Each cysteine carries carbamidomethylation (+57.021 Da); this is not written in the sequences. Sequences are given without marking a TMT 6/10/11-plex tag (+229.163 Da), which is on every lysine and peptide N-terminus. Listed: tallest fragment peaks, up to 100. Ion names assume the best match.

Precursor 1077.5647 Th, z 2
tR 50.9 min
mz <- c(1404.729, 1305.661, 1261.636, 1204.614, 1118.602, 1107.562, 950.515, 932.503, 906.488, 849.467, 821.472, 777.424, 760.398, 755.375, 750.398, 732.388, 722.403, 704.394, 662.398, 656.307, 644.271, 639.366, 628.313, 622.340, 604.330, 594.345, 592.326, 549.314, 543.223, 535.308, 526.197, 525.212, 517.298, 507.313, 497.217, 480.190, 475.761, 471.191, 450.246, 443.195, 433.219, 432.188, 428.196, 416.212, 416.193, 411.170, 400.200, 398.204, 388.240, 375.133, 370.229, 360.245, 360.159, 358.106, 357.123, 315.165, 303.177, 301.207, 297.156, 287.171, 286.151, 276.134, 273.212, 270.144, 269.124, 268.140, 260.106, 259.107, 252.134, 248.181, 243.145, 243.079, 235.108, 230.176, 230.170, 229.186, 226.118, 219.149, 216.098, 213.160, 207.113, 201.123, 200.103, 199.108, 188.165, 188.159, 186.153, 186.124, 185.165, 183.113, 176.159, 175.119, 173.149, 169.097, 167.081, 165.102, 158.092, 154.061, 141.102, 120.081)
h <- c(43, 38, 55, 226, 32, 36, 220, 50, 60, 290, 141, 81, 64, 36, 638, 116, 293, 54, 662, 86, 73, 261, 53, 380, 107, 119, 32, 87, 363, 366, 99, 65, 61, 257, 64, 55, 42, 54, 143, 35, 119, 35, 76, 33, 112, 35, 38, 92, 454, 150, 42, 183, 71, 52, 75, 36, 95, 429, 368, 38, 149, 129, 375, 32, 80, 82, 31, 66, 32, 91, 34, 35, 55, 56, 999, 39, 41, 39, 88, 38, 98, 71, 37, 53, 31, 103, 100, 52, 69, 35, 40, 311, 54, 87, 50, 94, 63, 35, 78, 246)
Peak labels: 120.081: immonium F; 141.102: internal-PA-CO; 158.092: y_1-NH3; 169.097: internal-PA; 175.119: y_1; 183.113: internal-VT-H2O; 185.165: internal-LV-CO; 199.108: internal-TP; 200.103: internal-AQ; 201.123: internal-VT; 207.113: internal-SF-CO; 213.160: internal-LV; 216.098: internal-SQ; 230.170: cleaved tag; 235.108: internal-SF; 252.134: internal-TPA-H2O; 260.106: internal-QM; 270.144: internal-TPA; 273.212: a_1; 276.134: internal-FQ; 286.151: y_2-NH3; 297.156: internal-PAQ; 301.207: b_1; 303.177: y_2; 315.165: internal-SQV; 360.159: internal-MDL; 360.245: a_2; 370.229: b_2-H2O; 375.133: internal-QMD; 388.240: b_2; 398.204: internal-TPAQ; 416.212: internal-SQVT; 428.196: internal-PAQM; 433.219: y_3-NH3; 450.246: y_3; 507.313: a_3; 517.298: b_3-H2O; 535.308: b_3; 543.223: internal-PAQMD; 549.314: y_4; 594.345: a_4; 604.330: b_4-H2O; 622.340: b_4; 656.307: internal-PAQMDL; 662.398: y_5; 722.403: a_5; 732.388: b_5-H2O; 750.398: b_5; 760.398: y_6-NH3; 777.424: y_6; 821.472: a_6; 849.467: b_6; 932.503: b_7-H2O; 950.515: b_7; 1107.562: y_9; 1118.602: b_9; 1204.614: y_10; 1305.661: y_11; 1404.729: y_12
Sequence: ASFSQVTPAQMDLVFQR
Estimated confidence: 0.99
Alternative assignments: none in contention
Modified residues: only the fixed ones; Elemental formula: C93[13C]4H153N24[15N]O28S; Calculated mass: 2153.1142 Da; Matched intensity: 80%; Cleavages seen: 15 of 16; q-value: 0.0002; Protein: Kynurenine/alpha-aminoadipate aminotransferase, mitochondrial (Aadat, Q64602); Protein positions: 400-416; Precursor neutral mass: 2153.115 Da

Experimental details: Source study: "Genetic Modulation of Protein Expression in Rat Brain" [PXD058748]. This one is from Rattus norvegicus. Recorded for this sample: material: whole brain. The protease here was trypsin. Run on Orbitrap Fusion, fragmented with HCD.